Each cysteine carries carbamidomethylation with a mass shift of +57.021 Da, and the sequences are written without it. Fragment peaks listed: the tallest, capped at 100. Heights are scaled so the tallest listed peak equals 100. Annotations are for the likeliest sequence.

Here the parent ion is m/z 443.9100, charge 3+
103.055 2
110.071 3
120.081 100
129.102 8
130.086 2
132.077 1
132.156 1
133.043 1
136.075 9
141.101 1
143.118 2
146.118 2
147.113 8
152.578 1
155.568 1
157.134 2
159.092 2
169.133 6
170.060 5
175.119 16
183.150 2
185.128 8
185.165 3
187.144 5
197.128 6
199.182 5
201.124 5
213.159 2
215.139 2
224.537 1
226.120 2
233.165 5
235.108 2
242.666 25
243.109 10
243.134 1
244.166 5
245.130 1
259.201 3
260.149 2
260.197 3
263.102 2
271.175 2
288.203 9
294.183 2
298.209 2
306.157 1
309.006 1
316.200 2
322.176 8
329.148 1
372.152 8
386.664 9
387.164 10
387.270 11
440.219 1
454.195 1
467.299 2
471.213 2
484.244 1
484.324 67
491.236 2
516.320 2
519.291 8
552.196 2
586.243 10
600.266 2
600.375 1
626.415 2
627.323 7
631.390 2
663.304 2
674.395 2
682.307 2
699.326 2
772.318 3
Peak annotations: y1 (175.119), y2 (288.203), y3 (387.270), y4 (484.324), y4^2 (242.666), y5 (631.390), y5^2 (316.200), b2 (243.109), b3 (372.152), b4 (471.213), b5 (586.243), b6 (699.326), y2-17 (271.175), y4-17 (467.299), b4-17 (454.195), b6-17 (682.307), internal-PV-28 (169.133), internal-VL-28 (185.165), internal-PV (197.128), internal-VL (213.159), internal-FP (245.130), Imm-F (120.081)
Candidates: {"NQEVDLFPVLR": 0.99}
PTMs: none
Chemical formula: C60H96N16O18
Monoisotopic mass: 1328.7089 Da
Cleavages seen: 9 of 10
Organism: Psylliodes chrysocephalus
Measured neutral mass: 1328.708 Da

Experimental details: In terms of species, the sample is from Psylliodes chrysocephalus. The sample: material: whole body, adult females (pool of 4). Digested with trypsin. Run on Q Exactive, fragmented with HCD.